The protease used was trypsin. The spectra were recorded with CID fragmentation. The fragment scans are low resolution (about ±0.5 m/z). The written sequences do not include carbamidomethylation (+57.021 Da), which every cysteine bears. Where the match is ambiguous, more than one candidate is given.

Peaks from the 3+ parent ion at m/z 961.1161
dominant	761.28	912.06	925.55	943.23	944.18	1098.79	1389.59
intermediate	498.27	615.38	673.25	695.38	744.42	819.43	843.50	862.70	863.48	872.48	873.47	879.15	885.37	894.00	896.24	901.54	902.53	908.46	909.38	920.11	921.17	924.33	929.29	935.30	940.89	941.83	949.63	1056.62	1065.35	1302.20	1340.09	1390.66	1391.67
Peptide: VLQCLSGQGLTSSGGSGQVGSEGGNSSGASR (tentative)
Neutral mass: 2880.326 Da
Fragment annotation:
  673.25 a6
  819.43 y19++
  862.70 y20++
  921.17 y10
  943.23 b9
  1056.62 b10
  1065.35 y12